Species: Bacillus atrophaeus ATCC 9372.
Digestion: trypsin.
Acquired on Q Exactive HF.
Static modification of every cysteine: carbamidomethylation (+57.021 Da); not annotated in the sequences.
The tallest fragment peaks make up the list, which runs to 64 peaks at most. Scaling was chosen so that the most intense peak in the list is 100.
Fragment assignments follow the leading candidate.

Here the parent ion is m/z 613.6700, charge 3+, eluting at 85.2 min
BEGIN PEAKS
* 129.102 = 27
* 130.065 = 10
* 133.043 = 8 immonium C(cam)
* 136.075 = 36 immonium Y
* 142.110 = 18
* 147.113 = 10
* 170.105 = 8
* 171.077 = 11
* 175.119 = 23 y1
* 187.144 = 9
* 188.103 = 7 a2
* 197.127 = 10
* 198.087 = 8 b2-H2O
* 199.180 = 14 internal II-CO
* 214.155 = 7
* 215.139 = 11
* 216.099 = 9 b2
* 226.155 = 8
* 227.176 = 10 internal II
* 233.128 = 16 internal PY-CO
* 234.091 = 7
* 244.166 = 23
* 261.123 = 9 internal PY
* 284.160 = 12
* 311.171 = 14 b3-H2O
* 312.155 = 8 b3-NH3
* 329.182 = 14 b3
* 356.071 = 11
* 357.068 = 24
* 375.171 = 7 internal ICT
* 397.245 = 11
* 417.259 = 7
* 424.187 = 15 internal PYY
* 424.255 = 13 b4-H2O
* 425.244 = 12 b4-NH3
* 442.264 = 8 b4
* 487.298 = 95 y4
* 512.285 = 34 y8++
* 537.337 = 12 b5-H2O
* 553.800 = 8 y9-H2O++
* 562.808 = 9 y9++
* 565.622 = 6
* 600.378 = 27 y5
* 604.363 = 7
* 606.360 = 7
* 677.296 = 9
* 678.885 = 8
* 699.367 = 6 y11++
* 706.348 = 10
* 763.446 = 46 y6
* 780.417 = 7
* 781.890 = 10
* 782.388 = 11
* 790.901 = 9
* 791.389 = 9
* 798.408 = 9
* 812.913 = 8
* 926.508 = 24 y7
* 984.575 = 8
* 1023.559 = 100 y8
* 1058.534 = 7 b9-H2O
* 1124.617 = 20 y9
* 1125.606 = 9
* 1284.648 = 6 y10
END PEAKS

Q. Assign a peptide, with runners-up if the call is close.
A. QSIIICTPYYIPSKR
Conf.: very likely, 90%
Also possible: none

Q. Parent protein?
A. Cardiolipin synthase (BATR1942_16555, A0ABM5M1Y3), residues 248 to 262.

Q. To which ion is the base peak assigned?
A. m/z 1023.559 is due to y8, that is, the last 8 residues (PYYIPSKR), charge 1+.